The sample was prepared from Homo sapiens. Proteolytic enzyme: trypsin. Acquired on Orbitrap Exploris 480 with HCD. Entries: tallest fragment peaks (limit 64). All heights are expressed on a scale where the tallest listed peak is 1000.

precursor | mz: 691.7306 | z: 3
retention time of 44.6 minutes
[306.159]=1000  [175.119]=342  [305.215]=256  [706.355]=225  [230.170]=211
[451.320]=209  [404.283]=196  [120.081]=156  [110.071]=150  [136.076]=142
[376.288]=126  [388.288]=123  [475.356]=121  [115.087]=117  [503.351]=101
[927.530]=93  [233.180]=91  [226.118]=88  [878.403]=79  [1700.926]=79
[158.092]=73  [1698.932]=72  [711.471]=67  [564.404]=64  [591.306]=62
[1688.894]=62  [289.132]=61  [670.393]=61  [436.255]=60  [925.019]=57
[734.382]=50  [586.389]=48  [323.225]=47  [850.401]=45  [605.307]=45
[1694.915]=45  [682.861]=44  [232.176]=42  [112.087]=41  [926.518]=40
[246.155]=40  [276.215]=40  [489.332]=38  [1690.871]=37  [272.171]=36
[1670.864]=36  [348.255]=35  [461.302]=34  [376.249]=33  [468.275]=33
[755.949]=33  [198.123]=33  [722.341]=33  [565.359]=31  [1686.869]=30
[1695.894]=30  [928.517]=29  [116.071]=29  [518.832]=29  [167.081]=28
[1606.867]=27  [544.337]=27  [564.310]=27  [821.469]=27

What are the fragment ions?
m/z 306.159: y2
m/z 175.119: y1
m/z 305.215: whole tag
m/z 706.355: y6
m/z 404.283: b1
m/z 376.288: a1
m/z 475.356: a2
m/z 503.351: b2
m/z 878.403: y8
m/z 158.092: y1-NH3
m/z 289.132: y2-NH3
m/z 670.393: prec-CH4SO+++
m/z 586.389: b3-CH4SO
m/z 605.307: y5
m/z 112.087: imm(R-NH3)

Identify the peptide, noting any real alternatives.
[TMTpro]-VVM[Oxidation]LK[TMTpro]GDTALDMR, secure

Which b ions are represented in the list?
b1 and b2.

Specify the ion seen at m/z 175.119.
The ion observed at m/z 175.119 is y1. It represents the last residue (R), charge 1+.

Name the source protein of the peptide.
DNA repair protein RAD50 (RAD50, Q92878), residues 1186 to 1198.

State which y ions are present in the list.
y1, y2, y5, y6 and y8.